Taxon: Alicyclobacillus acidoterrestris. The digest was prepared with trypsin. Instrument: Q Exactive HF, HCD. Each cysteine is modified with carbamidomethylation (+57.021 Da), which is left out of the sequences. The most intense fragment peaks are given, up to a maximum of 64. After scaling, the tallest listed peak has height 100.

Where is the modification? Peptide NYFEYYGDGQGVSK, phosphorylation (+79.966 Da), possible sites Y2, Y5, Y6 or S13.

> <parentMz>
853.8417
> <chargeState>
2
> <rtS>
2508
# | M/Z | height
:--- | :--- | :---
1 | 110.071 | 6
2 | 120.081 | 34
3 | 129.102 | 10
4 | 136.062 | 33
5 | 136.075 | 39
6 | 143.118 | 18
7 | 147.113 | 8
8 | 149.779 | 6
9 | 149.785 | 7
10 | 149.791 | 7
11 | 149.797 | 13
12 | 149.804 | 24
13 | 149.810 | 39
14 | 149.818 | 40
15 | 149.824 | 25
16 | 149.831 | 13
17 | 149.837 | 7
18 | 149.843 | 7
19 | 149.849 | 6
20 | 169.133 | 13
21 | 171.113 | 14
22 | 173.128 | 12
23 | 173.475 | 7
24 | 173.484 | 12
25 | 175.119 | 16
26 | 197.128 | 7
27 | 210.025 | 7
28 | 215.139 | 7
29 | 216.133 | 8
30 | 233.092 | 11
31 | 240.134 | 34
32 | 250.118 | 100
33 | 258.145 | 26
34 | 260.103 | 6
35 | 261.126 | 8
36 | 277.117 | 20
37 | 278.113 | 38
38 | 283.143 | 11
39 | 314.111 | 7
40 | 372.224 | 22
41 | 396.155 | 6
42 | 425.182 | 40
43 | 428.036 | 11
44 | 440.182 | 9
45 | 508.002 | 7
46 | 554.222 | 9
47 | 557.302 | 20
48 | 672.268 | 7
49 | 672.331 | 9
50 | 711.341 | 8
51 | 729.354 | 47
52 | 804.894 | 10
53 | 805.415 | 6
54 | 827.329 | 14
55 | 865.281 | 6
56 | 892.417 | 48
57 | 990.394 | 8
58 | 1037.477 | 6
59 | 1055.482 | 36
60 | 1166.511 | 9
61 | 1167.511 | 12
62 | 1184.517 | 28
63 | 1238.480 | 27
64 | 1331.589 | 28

So it is S13: NYFEYYGDGQGVS[Phospho]K. When tested against y2 at 314.111 and y8 at 827.329, the placement at S13 holds and the placement at Y6 does not. Modification at S13 explains y2 at 314.111, y8 at 827.329 and y9 at 990.394; modification at Y5 does not. The site that agrees with b2 at 278.113, b3 at 425.182 and y8 at 827.329 is S13 and not Y2.

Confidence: high, 99%
Peak labels: [(120.081, "imm F"), (129.102, "y1-H2O"), (136.075, "imm Y"), (147.113, "y1"), (216.133, "y2-H3PO4"), (250.118, "a2"), (260.103, "b2-H2O"), (277.117, "internal FE"), (278.113, "b2"), (314.111, "y2"), (372.224, "y4-H3PO4"), (396.155, "y3-NH3"), (425.182, "b3"), (440.182, "internal YFE"), (554.222, "b4"), (557.302, "y6-H3PO4"), (672.331, "y7-H3PO4"), (729.354, "y8-H3PO4"), (827.329, "y8"), (892.417, "y9-H3PO4"), (990.394, "y9"), (1055.482, "y10-H3PO4"), (1184.517, "y11-H3PO4"), (1331.589, "y12-H3PO4")]